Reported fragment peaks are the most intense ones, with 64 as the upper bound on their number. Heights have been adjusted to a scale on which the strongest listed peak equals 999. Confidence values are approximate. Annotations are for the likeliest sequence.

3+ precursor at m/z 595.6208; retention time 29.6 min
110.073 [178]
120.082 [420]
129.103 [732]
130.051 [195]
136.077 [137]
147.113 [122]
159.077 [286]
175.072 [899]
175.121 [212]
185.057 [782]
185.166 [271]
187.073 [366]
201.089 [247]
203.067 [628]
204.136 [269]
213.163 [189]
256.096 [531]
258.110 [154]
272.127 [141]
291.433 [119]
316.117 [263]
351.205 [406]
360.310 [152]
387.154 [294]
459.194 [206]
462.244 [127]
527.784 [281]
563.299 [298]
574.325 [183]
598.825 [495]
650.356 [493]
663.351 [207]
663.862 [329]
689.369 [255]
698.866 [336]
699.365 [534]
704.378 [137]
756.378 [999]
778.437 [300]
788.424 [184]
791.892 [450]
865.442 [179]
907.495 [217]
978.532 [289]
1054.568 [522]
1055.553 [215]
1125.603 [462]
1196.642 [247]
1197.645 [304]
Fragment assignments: 147.113: y1 +K, 204.136: y2 +G, 351.205: y3 +F, 650.356: y6 +GIE, 778.437: y7 +K, 907.495: y8 +E, 1054.568: y9 +F, 527.784: y9²⁺, 1125.603: y10 +A, 563.299: y10²⁺, 1196.642: y11 +A, 598.825: y11²⁺, 663.351: y12²⁺ +E, 698.866: y13²⁺ +A, 756.378: y14²⁺ +D, 791.892: y15²⁺ +A, 203.067: b2 +DS, 129.103: y1-H2O, 462.244: y4-H2O, 185.057: b2-H2O, 256.096: b3-H2O, 175.072: a2, 159.077: internal SA, 187.073: internal AD, 201.089: internal AE, 258.110: internal ADA, 272.127: internal AEA, 316.117: internal DAE, 387.154: internal ADAE, 120.082: immonium F, 699.365: y13²⁺+i, 1197.645: y11+i
Putative IDs:
  DSADAEAAFEKGIEFGK: 99%
Mass error: +7.9 ppm; Intensity explained: 79%; Bonds covered: 13 of 16; From protein: Peptidoglycan-binding protein (C3Y92_06160, A0A4P6HJ27); Precursor neutral mass: 1783.841 Da; Order not shown by the fragments: D1-S2, G12-E14

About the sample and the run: Proteins were subjected to digestion with trypsin. MS/MS on Orbitrap Exploris 480, fragmentation by HCD.